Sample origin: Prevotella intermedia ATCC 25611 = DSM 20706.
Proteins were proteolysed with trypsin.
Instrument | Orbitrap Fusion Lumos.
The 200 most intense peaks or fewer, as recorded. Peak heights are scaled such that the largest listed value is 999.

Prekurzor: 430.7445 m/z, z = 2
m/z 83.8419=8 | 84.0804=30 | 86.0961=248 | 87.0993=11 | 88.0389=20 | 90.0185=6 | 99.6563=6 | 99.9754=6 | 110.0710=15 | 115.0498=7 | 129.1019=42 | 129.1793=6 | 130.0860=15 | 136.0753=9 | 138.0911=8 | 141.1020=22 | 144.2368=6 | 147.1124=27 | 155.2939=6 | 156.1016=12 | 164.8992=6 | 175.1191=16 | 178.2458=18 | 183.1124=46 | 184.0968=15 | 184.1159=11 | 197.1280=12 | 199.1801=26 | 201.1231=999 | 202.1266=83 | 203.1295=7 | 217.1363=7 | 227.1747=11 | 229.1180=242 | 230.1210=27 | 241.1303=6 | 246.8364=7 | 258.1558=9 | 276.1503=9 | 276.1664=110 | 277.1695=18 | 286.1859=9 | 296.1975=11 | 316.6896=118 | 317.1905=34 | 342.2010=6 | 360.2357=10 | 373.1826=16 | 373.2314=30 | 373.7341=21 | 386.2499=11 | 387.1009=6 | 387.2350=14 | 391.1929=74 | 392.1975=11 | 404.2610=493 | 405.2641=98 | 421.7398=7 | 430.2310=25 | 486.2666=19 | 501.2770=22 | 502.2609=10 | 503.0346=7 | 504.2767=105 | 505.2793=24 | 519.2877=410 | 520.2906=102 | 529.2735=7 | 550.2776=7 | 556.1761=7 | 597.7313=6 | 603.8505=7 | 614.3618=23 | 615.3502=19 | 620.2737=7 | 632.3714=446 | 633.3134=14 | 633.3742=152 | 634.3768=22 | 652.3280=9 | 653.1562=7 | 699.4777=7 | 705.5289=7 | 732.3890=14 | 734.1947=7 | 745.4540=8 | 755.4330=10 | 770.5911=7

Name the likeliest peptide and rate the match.
DLLDTRK [99%]

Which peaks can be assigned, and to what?
- 84.0804: Imm-K-NH3
- 86.0961: Imm-L/I
- 87.0993: Imm-L/I iso1
- 88.0389: a1
- 129.1019: y1-H2O
- 130.0860: y1-NH3
- 147.1124: y1
- 199.1801: int LL-CO
- 201.1231: a2
- 202.1266: a2 iso1
- 203.1295: a2 iso2
- 227.1747: int LL
- 229.1180: b2
- 230.1210: b2 iso1
- 258.1558: int TR
- 286.1859: y2-NH3
- 316.6896: y5++
- 317.1905: y5++ iso1
- 342.2010: b3
- 373.1826: int DTR
- 373.2314: y6++
- 373.7341: y6++ iso1
- 386.2499: y3-H2O
- 387.2350: y3-NH3
- 404.2610: y3
- 405.2641: y3 iso1
- 421.7398: prec-H2O++
- 486.2666: int LDTR
- 501.2770: y4-H2O
- 502.2609: y4-NH3
- 519.2877: y4
- 520.2906: y4 iso1
- 614.3618: y5-H2O
- 615.3502: y5-NH3
- 632.3714: y5
- 633.3742: y5 iso1
- 634.3768: y5 iso2
- 745.4540: y6

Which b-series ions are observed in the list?
b2 and b3.

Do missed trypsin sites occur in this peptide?
The sequence shows 1: after R6.

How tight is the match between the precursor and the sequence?
theoretical_mz=430.7454; error=-2.2 ppm.

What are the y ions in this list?
y1, y3, y4, y5 and y6.